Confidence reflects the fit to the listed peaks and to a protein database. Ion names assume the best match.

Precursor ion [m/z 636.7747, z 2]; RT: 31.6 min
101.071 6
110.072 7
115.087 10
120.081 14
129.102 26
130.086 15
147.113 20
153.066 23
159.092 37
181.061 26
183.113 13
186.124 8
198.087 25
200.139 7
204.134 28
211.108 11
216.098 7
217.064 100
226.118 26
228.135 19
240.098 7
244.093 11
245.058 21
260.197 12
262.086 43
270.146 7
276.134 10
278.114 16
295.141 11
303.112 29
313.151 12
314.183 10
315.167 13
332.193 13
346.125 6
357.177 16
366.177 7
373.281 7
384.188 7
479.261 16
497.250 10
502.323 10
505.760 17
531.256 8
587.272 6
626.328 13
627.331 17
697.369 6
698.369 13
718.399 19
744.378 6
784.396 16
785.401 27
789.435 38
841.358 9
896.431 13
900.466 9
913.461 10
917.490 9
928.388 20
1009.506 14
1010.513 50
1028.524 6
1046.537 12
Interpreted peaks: y1 at 147.113 | y7 at 841.358 | y8 at 928.388 | y1-H2O at 129.102 | y1-NH3 at 130.086 | imm. W at 159.092
Best match: ASWSSLSM(diox)DEK
ID confidence: tentative

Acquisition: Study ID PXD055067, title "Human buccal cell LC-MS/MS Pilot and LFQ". This sample is of Homo sapiens origin. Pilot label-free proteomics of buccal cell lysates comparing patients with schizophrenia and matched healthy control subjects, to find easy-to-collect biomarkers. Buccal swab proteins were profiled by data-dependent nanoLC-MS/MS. Experimental condition: material: buccal epithelial cells; clinical group: schizophrenia. Proteins were proteolysed with trypsin. Instrument: Q Exactive HF-X; fragmentation: HCD.